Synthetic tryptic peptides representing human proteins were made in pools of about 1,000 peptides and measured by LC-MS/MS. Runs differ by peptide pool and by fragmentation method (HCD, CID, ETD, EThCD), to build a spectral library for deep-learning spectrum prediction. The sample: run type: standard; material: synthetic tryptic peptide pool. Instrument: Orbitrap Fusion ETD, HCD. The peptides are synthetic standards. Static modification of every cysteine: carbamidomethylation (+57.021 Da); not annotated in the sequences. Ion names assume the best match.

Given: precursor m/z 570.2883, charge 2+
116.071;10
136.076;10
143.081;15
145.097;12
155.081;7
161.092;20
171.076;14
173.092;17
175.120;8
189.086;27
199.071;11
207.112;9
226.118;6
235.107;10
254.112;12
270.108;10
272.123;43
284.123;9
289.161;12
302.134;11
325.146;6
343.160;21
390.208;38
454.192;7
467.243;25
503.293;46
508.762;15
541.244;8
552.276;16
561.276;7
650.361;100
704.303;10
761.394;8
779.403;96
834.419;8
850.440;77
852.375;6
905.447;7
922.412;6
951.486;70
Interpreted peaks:
ion	m/z
y5	650.361
y6	779.403
y7	850.440
y8	951.486
y4	503.293
b3-H2O	272.123
y3	390.208
b2	189.086
y8-H2O^2	467.243
b4-H2O	343.160
a2	161.092
int. TA	173.092
b2-H2O	171.076
y2	289.161
int. TA-CO	145.097
int. TAE	302.134
int. TAE-H2O	284.123
y1	175.120
y6-H2O	761.394
int. TA-H2O	155.081
precursor-H2O^2	561.276
Top candidate: STTAEFLTNR 99%
Chemical formula: C48H78N14O18
Precursor error: +0.2 ppm
Share of listed intensity explained: 79%
Bond coverage: 8 of 9
Specificity: one end was not made by the enzyme
Order not shown by the fragments: S1-T2